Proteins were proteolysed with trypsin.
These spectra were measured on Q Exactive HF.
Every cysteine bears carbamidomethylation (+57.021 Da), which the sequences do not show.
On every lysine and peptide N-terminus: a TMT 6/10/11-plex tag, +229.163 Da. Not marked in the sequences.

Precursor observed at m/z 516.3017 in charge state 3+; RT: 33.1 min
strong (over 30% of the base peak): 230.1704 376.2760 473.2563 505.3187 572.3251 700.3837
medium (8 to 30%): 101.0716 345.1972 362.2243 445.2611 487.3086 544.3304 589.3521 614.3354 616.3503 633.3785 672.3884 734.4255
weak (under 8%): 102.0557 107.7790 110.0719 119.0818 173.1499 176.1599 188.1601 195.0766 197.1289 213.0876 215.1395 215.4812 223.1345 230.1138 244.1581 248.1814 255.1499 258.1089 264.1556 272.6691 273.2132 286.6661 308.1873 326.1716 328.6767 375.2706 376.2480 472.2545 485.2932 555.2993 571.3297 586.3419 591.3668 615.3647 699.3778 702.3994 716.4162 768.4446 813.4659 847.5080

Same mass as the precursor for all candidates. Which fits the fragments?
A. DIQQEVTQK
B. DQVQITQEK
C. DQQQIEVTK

Candidate B, DQVQITQEK.

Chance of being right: 99%
Interpreted peaks: 376.28 [y1]; 505.32 [y2]; 633.38 [y3]; 734.43 [y4]; 847.51 [y5]; 345.20 [b1]; 473.26 [b2]; 572.33 [b3]; 700.38 [b4]; 813.47 [b5]; 487.31 [y2-H2O]; 244.16 [y2-H2O^2]; 615.36 [y3-H2O]; 616.35 [y3-NH3]; 308.19 [y3-H2O^2]; 716.42 [y4-H2O]; 555.30 [b3-NH3]; 445.26 [a2]; 544.33 [a3]; 672.39 [a4]; 197.13 [int IT-H2O]; 215.14 [int IT]; 230.11 [int TQ]; 258.11 [int QE]; 101.07 [imm(Q)]; 102.06 [imm(E)]; 230.17 [intact tag]